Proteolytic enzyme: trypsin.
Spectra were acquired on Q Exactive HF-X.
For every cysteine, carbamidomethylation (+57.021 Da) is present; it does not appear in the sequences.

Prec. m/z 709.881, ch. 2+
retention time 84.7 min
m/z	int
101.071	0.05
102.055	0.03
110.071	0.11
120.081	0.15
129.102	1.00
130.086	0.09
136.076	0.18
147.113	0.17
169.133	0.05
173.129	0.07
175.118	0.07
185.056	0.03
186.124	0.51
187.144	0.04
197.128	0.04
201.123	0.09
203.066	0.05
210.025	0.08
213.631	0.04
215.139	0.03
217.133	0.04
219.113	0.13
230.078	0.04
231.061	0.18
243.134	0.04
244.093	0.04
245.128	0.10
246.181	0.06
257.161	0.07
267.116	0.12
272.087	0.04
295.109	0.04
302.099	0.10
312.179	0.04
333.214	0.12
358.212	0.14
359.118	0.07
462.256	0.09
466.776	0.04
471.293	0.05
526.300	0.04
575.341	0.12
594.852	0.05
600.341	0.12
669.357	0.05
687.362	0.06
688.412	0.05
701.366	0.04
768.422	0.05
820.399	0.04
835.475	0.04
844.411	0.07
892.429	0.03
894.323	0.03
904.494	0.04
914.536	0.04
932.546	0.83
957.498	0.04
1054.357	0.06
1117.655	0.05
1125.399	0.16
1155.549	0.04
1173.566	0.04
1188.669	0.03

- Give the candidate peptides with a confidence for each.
  DDAGKPFILESVK, probability 99%

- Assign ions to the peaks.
  129.102 y1-H2O | 932.546 y8 | 231.061 b2 | 147.113 y1 | 120.081 imm F | 358.212 internal PFI | 333.214 y3 | 575.341 y5 | 600.341 internal PFILE | 302.099 b3 | 130.086 y1-NH3 | 462.256 y4 | 359.118 b4 | 257.161 internal AGK | 844.411 b8 | 246.181 y2 | 203.066 a2 | 471.293 internal PFIL | 688.412 y6 | 594.852 y11(2+) | 1117.655 y10 | 1173.566 b11 | 1155.549 b11-H2O | 914.536 y8-H2O | 957.498 b9 | 701.366 prec-NH3(2+) | 244.093 internal DAG | 466.776 y8(2+) | 102.055 imm E

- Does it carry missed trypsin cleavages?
  Missed sites: 0.

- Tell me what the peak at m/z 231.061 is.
  At m/z 231.061: b2, corresponding to the first 2 residues (DD), charge 1+.

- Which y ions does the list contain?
  y1, y2, y3, y4, y5, y6, y8, y10 and y11.

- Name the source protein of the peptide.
  Aspartate aminotransferase (DPMN_173417, A0A9D4E5F0, Dreissena polymorpha), residues 69 to 81.